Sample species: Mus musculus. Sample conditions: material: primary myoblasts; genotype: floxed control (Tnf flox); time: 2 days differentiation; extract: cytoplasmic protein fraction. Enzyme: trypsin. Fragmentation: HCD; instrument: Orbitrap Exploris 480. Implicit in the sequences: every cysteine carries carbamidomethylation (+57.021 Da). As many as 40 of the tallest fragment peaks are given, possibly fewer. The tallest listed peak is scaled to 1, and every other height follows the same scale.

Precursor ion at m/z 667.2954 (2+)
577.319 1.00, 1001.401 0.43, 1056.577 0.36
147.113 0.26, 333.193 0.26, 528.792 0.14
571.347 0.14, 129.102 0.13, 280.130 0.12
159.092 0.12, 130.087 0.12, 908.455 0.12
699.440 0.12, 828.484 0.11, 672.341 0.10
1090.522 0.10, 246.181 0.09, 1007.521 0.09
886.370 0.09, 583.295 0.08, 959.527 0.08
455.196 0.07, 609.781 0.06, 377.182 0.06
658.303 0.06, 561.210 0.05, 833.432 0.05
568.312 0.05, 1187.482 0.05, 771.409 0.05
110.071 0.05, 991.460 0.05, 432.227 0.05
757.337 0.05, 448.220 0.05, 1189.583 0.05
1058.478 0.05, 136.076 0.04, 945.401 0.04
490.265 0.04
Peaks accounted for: y1-H2O = 129.102; y1-NH3 = 130.087; y1 = 147.113; immonium W = 159.092; y2 = 333.193; y3 = 448.220; b4 = 561.210; y9^2 = 609.781; b6 = 757.337; b7 = 886.370; b8 = 1001.401; b9 = 1187.482
Proposed peptides:
* DRCEPVEDWK: secure, 99%
Modified residues: only the fixed ones
Formula: C56H84N16O20S
Backbone bonds with an ion: 6 of 9
Protein: F-box only protein 6 (Fbxo6, Q9QZN4)
Protein positions: 58-67
Organism: Mus musculus
Neutral mass: 1332.576 Da